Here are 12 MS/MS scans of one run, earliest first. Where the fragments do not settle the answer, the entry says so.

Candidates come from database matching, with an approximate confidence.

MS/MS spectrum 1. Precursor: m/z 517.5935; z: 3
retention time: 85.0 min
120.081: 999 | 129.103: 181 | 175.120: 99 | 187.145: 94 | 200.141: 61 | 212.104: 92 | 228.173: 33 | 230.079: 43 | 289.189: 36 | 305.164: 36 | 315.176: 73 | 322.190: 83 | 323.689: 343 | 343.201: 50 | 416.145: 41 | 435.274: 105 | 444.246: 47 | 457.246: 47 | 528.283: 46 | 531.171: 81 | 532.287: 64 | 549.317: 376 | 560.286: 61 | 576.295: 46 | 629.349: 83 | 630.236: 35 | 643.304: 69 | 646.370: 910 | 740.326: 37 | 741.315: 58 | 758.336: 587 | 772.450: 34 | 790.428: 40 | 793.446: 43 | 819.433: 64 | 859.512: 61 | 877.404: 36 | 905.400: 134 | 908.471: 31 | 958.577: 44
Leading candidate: KVN[Deamidated]NADDFPNLFR
Reliability: very likely
Lower-ranked matches: KVNN[Deamidated]ADDFPNLFR, long shot
Calculated mass: 1549.7525 Da
Error: +4.0 ppm
Bonds covered: 11 of 12
Species: Homo sapiens
Order taken from the database: K1-V2
Peak labels for the first candidate: 120.08 is F immonium | 175.12 is y1 | 212.10 is internal-PN | 228.17 is b2 | 230.08 is internal-N[Deamidated]N | 305.16 is y2-NH3 | 315.18 is y5-NH3++ | 322.19 is y2 | 323.69 is y5++ | 343.20 is b3 | 416.15 is internal-N[Deamidated]NAD | 435.27 is y3 | 457.25 is b4 | 528.28 is b5 | 532.29 is y4-NH3 | 549.32 is y4 | 629.35 is y5-NH3 | 643.30 is b6 | 646.37 is y5 | 740.33 is b7-H2O | 741.32 is b7-NH3 | 758.34 is b7 | 793.45 is y6 | 905.40 is b8 | 908.47 is y7

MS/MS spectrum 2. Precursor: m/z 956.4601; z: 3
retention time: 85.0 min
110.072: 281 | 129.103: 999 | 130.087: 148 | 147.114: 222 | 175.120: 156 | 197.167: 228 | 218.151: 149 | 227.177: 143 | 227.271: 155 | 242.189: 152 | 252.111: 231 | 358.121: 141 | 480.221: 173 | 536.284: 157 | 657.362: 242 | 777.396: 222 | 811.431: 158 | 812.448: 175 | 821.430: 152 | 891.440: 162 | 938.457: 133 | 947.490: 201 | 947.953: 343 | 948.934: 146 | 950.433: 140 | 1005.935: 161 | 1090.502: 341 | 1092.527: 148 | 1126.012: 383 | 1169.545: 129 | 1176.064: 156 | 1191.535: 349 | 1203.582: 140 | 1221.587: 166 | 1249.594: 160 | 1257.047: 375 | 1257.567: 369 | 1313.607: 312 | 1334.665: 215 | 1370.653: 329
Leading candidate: KLLMM[Oxidation]AGIDDCYTSARGCTATLGNFAK
Reliability: toss-up
Lower-ranked matches: KLLM[Oxidation]MAGIDDCYTSARGCTATLGNFAK, long shot
Peak labels for the first candidate: 129.10 is y1-H2O | 130.09 is y1-NH3 | 147.11 is y1 | 218.15 is y2 | 242.19 is b2 | 536.28 is y5 | 1191.54 is y23++ | 1257.05 is y24++ | 1313.61 is y25++

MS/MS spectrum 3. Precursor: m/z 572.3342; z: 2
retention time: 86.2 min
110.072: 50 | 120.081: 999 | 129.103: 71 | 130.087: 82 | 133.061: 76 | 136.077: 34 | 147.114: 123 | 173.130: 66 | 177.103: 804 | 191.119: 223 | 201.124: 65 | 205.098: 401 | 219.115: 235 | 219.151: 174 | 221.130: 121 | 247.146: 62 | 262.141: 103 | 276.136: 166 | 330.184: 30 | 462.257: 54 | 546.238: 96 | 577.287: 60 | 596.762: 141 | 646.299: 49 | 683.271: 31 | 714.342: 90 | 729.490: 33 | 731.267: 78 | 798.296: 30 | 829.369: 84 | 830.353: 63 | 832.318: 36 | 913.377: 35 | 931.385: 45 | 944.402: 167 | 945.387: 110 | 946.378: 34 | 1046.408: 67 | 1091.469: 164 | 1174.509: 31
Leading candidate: TSPQ[Deamidated]VLGSILK
Reliability: long shot
Peak labels: 129.10 is y1-H2O | 130.09 is y1-NH3 | 147.11 is y1 | 729.49 is y7

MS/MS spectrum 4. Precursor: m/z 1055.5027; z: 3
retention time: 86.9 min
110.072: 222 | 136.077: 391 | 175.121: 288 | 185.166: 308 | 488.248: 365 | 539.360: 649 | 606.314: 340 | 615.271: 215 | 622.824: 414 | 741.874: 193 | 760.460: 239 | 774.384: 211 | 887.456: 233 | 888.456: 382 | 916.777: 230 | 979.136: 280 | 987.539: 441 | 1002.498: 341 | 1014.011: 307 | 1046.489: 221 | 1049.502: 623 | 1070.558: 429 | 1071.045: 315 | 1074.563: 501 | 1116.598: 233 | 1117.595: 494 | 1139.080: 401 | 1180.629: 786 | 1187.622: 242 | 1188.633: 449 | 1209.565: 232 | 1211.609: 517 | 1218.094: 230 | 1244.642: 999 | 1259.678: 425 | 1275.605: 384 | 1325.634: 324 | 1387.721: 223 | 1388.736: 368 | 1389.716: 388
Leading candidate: ETGEVVDC[Carbamidomethyl]HLSD[Dehydrated]M[Oxidation]LQQLHSVNASKPSER
Reliability: long shot
Lower-ranked matches: ETGEVVDC[Carbamidomethyl]HLS[Dehydrated]DM[Oxidation]LQQLHSVNASKPSER, long shot
Peak labels for the first candidate: 110.07 is H immonium | 175.12 is y1 | 488.25 is y4 | 606.31 is y11++ | 888.46 is y8 | 987.54 is y9 | 1049.50 is parent-H2O+++ | 1074.56 is y10 | 1209.57 is y21-NH3++ | 1211.61 is y11 | 1218.09 is y21++ | 1275.61 is y22++

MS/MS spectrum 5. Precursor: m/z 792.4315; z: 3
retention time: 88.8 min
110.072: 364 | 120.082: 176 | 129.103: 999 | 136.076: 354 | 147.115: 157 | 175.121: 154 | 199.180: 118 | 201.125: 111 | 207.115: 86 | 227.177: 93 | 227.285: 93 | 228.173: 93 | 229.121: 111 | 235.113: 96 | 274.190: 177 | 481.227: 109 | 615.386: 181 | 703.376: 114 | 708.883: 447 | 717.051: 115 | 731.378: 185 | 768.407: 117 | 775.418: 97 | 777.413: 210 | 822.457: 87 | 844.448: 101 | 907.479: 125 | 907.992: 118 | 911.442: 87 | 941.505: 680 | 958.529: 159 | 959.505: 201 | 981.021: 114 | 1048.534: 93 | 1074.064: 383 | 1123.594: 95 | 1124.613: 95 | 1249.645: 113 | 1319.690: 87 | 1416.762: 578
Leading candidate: KVWFFLHPSYKPNDLVEVR isolated at M+1
Reliability: near certain
Calculated mass: 2373.2634 Da
Bonds covered: 12 of 18
Species: Homo sapiens
Order taken from the database: F5-L6, S9-K11, N13-D14, L15-E17
Peak labels: 110.07 is H immonium | 120.08 is F immonium | 136.08 is Y immonium | 175.12 is y1 | 201.13 is internal-DL-CO | 228.17 is b2 | 229.12 is internal-DL | 274.19 is y2 | 481.23 is internal-WFF | 615.39 is y5 | 708.88 is y12++ | 768.41 is y13-H2O++ | 777.41 is y13++ | 844.45 is y7 | 907.48 is y15++ | 941.51 is y8 | 958.53 is b7 | 981.02 is y16++ | 1074.06 is y17++ | 1123.59 is y18++ | 1124.61 is b9-H2O | 1319.69 is y11 | 1416.76 is y12

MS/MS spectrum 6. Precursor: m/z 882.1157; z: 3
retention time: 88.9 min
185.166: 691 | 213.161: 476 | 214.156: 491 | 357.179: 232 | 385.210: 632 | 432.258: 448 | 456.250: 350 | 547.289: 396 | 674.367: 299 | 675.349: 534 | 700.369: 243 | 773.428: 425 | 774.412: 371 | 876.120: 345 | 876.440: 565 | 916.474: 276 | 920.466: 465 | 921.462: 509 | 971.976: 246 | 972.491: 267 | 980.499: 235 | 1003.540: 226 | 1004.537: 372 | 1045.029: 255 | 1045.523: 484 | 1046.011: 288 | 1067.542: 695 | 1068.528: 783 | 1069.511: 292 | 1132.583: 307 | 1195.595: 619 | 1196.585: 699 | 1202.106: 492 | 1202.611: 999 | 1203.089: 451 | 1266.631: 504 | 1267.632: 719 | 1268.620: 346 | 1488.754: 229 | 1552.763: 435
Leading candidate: QISNLQ[Deamidated]QSISDAEQRGENALKDAK
Reliability: toss-up
Lower-ranked matches: QISN[Deamidated]LQQSISDAEQRGENALKDAK, long shot
Peak labels for the first candidate: 214.16 is a2 | 876.12 is parent-H2O+++ | 876.44 is parent-NH3+++ | 916.47 is y17++ | 971.98 is y18-NH3++ | 980.50 is y18++ | 1045.03 is y19++ | 1045.52 is y19++ iso1 | 1202.11 is y22++ | 1202.61 is y22++ iso1 | 1268.62 is b12-H2O

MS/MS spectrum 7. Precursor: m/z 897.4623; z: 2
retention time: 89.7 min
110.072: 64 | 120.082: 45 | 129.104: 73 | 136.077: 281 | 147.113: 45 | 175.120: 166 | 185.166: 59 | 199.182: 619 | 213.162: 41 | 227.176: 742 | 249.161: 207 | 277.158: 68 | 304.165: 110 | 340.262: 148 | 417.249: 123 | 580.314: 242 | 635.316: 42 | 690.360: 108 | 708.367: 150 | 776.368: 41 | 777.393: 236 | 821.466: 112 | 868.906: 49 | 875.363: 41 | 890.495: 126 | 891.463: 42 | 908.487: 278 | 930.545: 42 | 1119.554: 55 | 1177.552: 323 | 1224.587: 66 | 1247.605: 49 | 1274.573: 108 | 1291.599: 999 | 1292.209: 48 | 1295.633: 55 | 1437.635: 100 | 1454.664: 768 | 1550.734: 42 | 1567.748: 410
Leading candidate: LILYND[Dehydrated]GDSLQYIER
Reliability: toss-up
Lower-ranked matches: LILYNDGD[Dehydrated]SLQYIER, toss-up
Species: Homo sapiens
Peak labels for the first candidate: 136.08 is Y immonium | 175.12 is y1 | 199.18 is a2 | 227.18 is b2 | 249.16 is internal-LY-CO | 277.16 is internal-LY | 304.17 is y2 | 340.26 is b3 | 417.25 is y3 | 580.31 is y4 | 690.36 is y5-H2O | 708.37 is y5 | 821.47 is y6 | 891.46 is y7-NH3 | 908.49 is y7 | 1177.55 is y10 | 1274.57 is y11-NH3 | 1291.60 is y11 | 1437.64 is y12-NH3 | 1454.66 is y12 | 1550.73 is y13-NH3 | 1567.75 is y13

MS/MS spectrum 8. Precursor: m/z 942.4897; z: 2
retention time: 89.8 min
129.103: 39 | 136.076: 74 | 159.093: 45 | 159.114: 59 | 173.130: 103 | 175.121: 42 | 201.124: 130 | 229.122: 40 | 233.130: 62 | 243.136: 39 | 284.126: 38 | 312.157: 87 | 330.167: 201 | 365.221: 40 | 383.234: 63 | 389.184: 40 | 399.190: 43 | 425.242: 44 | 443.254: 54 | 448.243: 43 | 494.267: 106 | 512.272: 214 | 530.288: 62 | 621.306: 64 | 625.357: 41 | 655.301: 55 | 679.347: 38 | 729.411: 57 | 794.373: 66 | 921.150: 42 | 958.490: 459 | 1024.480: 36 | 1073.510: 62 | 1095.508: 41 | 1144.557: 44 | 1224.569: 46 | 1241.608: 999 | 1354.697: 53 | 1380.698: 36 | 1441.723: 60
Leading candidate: TVELSIPADPANLDSE[Methyl]AK
Reliability: very likely
Calculated mass: 1882.9524 Da
Error: +6.6 ppm
Bonds covered: 9 of 17
Species: Homo sapiens
Order taken from the database: T1-V2, P10-D14, S15-K18
Peak labels: 129.10 is y1-H2O | 173.13 is a2 | 201.12 is b2 | 229.12 is internal-VE | 243.14 is internal-EL | 284.13 is internal-PAD | 312.16 is b3-H2O | 330.17 is b3 | 425.24 is b4-H2O | 443.25 is b4 | 448.24 is y4 | 512.27 is b5-H2O | 530.29 is b5 | 621.31 is y12++ | 625.36 is b6-H2O | 958.49 is y9 | 1073.51 is y10 | 1144.56 is y11 | 1224.57 is y12-NH3 | 1241.61 is y12 | 1354.70 is y13 | 1441.72 is y14

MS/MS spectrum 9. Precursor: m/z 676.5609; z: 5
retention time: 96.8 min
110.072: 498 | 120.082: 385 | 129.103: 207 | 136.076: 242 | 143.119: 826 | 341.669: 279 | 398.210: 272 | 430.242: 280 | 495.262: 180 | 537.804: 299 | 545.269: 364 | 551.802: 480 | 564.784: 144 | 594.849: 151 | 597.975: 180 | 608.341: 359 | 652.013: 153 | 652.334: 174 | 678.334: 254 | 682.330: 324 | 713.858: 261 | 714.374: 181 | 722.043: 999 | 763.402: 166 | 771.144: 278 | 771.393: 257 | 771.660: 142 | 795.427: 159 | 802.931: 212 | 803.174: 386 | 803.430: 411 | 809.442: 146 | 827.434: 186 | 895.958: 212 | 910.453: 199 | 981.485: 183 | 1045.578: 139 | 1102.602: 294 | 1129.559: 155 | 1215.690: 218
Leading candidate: [Carbamidomethyl]-LKEREEFLIPIYHQVAVQFADLHDTPGR
Reliability: long shot
Lower-ranked matches: LKE[Carbamidomethyl]REEFLIPIYHQVAVQFADLHDTPGR, long shot; LKERE[Carbamidomethyl]EFLIPIYHQVAVQFADLHDTPGR, long shot; LKEREE[Carbamidomethyl]FLIPIYHQVAVQFADLHDTPGR, long shot
Peak labels for the first candidate: 110.07 is H immonium | 120.08 is F immonium | 136.08 is Y immonium | 143.12 is a1 | 341.67 is y6++ | 398.21 is y7++ | 430.24 is y4 | 495.26 is b7++ | 545.27 is y5 | 551.80 is b8++ | 564.78 is y10++ | 608.34 is b9++ | 678.33 is y12++ | 682.33 is y6 | 713.86 is y13++ | 722.04 is y19+++ | 763.40 is y14++ | 795.43 is y7 | 827.43 is y15++ | 895.96 is y16++ | 910.45 is y8 | 981.49 is y9 | 1102.60 is b8 | 1215.69 is b9

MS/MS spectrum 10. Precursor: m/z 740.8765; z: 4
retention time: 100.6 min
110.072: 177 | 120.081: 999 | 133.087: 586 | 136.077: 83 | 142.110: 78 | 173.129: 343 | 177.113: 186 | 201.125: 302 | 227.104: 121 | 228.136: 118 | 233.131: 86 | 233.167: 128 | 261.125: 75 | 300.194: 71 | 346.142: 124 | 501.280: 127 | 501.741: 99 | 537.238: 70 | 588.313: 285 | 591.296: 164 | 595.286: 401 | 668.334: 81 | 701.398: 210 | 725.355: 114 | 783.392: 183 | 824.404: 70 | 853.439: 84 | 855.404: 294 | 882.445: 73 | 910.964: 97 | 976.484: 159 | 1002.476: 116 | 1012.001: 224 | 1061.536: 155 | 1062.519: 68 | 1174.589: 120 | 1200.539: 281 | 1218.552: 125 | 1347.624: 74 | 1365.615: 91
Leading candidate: SLVQANPEVAMDSIIHMTQH[Carbamidomethyl]ISPTQR
Reliability: long shot
Lower-ranked matches: SLVQANPEVAMDSIIH[Carbamidomethyl]MTQHISPTQR, long shot; SLVQANPEVAMD[Carbamidomethyl]SIIHMTQHISPTQR, long shot
Peak labels for the first candidate: 110.07 is H immonium | 173.13 is a2 | 201.13 is b2 | 300.19 is b3 | 501.28 is y4 | 588.31 is y5 | 701.40 is y6 | 783.39 is y20+++ | 853.44 is b16++ | 910.96 is y15++ | 976.48 is y16++ | 1012.00 is y17++ | 1061.54 is y18++ | 1174.59 is y20++

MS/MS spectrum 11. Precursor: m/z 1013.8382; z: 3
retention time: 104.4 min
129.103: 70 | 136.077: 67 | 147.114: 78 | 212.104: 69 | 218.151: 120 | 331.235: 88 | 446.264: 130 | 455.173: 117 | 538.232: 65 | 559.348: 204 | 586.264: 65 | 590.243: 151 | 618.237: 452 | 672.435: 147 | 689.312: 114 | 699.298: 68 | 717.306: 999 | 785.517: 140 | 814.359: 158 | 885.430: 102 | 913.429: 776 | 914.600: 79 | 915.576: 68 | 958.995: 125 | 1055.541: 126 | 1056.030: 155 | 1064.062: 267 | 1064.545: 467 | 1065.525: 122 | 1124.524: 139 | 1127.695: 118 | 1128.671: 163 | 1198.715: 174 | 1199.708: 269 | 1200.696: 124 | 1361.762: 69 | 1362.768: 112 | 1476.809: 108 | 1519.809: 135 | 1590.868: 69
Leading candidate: MADHYVPVPGGPNNNNYAN[Deamidated]VELILDIAK
Reliability: likely
Lower-ranked matches: MADHYVPVPGGPNNNN[Deamidated]YANVELILDIAK, long shot
Species: Homo sapiens
Peak labels for the first candidate: 129.10 is y1-H2O | 136.08 is Y immonium | 147.11 is y1 | 212.10 is internal-PN | 218.15 is y2 | 331.24 is y3 | 446.26 is y4 | 455.17 is b4 | 559.35 is y5 | 590.24 is a5 | 618.24 is b5 | 672.44 is y6 | 689.31 is a6 | 699.30 is b6-H2O | 717.31 is b6 | 785.52 is y7 | 814.36 is b7 | 885.43 is a8 | 913.43 is b8 | 1055.54 is y20-NH3++ | 1124.52 is b11 | 1362.77 is y12 | 1476.81 is y13

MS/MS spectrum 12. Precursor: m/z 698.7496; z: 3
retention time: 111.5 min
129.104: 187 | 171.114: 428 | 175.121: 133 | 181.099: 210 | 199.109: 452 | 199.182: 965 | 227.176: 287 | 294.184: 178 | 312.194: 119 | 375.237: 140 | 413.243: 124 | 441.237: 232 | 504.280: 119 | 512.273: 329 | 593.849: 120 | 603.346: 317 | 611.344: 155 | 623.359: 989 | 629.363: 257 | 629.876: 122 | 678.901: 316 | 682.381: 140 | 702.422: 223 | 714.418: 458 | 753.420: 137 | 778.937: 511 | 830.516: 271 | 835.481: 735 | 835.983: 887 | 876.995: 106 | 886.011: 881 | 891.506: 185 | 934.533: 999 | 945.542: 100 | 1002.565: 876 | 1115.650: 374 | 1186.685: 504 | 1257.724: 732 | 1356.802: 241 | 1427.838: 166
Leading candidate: ILPTLEAVAALGN[Deamidated]KVVESLR
Reliability: near certain
Calculated mass: 2093.2096 Da
Error: +8.3 ppm
Bonds covered: 17 of 19
Species: Homo sapiens
Order taken from the database: S18-L19
Peak labels: 171.11 is internal-AV | 175.12 is y1 | 181.10 is internal-PT-H2O | 199.11 is internal-PT | 199.18 is a2 | 227.18 is b2 | 294.18 is internal-LPT-H2O | 312.19 is internal-LPT | 375.24 is y3 | 413.24 is internal-LEAV | 441.24 is internal-PTLE | 504.28 is y4 | 512.27 is internal-PTLEA | 593.85 is y11++ | 603.35 is y5 | 611.34 is internal-PTLEAV | 623.36 is y18+++ | 629.36 is y12++ | 678.90 is y13++ | 702.42 is y6 | 714.42 is y14++ | 778.94 is y15++ | 830.52 is y7 | 835.48 is y16++ | 835.98 is y16++ iso1 | 877.00 is y17-H2O++ | 886.01 is y17++ | 934.53 is y18++ | 945.54 is y8 | 1002.57 is y9 | 1115.65 is y10 | 1186.69 is y11 | 1257.72 is y12 | 1356.80 is y13 | 1427.84 is y14

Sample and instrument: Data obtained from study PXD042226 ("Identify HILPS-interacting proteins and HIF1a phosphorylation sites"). Source organism: Homo sapiens. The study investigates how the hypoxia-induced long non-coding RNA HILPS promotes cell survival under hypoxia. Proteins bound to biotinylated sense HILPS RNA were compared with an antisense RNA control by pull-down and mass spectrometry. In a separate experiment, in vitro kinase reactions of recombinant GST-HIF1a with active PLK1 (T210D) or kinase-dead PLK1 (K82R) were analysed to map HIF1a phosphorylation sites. Sample conditions: material: RNA pull-down eluate; treatment: bait: biotinylated sense HILPS RNA. enzyme=trypsin. Instrument = Q Exactive; fragmentation = HCD.